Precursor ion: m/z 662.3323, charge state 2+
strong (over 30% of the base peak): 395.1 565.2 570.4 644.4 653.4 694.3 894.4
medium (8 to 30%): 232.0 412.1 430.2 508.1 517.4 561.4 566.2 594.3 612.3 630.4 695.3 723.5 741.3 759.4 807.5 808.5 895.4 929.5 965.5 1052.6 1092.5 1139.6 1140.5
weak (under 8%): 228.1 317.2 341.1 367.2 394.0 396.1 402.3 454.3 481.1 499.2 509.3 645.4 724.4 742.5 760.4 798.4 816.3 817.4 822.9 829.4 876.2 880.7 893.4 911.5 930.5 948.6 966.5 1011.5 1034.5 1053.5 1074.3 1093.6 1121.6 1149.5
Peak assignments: {"232.0": "y2", "341.1": "b4-H2O", "395.1": "y3", "396.1": "y3 isotope", "402.3": "a5", "412.1": "b5-H2O", "430.2": "b5", "499.2": "b6-H2O", "508.1": "y4", "509.3": "y4 isotope", "517.4": "b6", "561.4": "y11-H2O^2+", "565.2": "y5", "566.2": "y5 isotope", "570.4": "y11^2+", "612.3": "b7-H2O", "630.4": "b7", "653.4": "parent-H2O^2+", "694.3": "y6", "695.3": "y6 isotope", "741.3": "b8-H2O", "742.5": "b8-H2O isotope", "759.4": "b8", "760.4": "b8 isotope", "798.4": "b9-H2O", "807.5": "y7", "808.5": "y7 isotope", "816.3": "b9", "817.4": "b9 isotope", "894.4": "y8", "895.4": "y8 isotope", "911.5": "b10-H2O", "929.5": "b10", "930.5": "b10 isotope", "965.5": "y9", "966.5": "y9 isotope", "1034.5": "y10-H2O", "1052.6": "y10", "1053.5": "y10 isotope", "1092.5": "b11", "1093.6": "b11 isotope", "1139.6": "y11", "1140.5": "y11 isotope", "1149.5": "b12"}
Possible sequences: {"AISSASIEGLM[Dioxidation]GR": "90%"}
Mods: dioxidation on M11 | Molecular formula: C53H94N16O21S | Calculated mass: 1322.6500 Da | Error: +0.0 ppm | Intensity explained: 85% | Bonds covered: 11 of 12 | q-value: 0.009 | Source protein: Nuclear receptor corepressor 2 (NCOR2, Q9Y618) | Protein positions: 1321-1333 | Taxon: Homo sapiens | Precursor neutral mass: 1322.650 Da

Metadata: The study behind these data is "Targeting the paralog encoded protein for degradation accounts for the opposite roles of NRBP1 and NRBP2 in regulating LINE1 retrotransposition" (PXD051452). Biological source: Homo sapiens. Experimental condition: strain: MCF-7; material: cells; extract: immunoprecipitate, in-gel trypsin digest. The peptides result from digestion with trypsin. Fragment tolerance: 0.5 m/z.